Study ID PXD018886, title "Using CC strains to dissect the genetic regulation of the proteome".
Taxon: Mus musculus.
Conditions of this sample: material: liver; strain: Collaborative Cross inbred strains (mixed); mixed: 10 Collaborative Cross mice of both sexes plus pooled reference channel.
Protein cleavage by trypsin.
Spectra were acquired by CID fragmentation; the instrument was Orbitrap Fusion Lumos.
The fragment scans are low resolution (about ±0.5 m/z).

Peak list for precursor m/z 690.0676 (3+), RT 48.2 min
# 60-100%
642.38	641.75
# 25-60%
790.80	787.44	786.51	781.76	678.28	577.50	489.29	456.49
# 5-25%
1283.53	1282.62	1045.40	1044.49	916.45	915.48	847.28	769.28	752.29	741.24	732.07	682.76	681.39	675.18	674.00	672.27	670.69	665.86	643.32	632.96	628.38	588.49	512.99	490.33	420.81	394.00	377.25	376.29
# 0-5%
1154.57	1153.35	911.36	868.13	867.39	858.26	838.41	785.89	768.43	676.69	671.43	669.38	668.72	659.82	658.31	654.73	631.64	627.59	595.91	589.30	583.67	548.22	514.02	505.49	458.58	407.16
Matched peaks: 376.29 y(1), 489.29 y(2), 588.49 y(3), 786.51 y(5), 394.00 y(5)^2, 915.48 y(6), 1044.49 y(7), 420.81 b(5)^2, 911.36 b(6), 456.49 b(6)^2, 512.99 b(7)^2, 577.50 b(8)^2, 1282.62 b(9), 641.75 b(9)^2, 741.24 b(11)^2, 790.80 b(12)^2, 847.28 b(13)^2, 768.43 y(5)-H2O, 681.39 b(10)-H2O^2, 732.07 b(11)-H2O^2, 377.25 y(1) 13C, 490.33 y(2) 13C, 1045.40 y(7) 13C
Assignment: [TMT6plex]-C[Carbamidomethyl]LHSLALEEPTVIK[TMT6plex]
Reliability: 98%
Molecular formula: C87[13C]8H160N20[15N]2O26S
Mass error: +0.3 ppm
Backbone bonds with an ion: 8 of 13
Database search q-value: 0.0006
Protein match: Sorting nexin-5 (Snx5, Q9D8U8)
Residues: 250-263
Species: Mus musculus
Observed mass: 2067.181 Da
Order taken from the database: C1-L5, P10-T11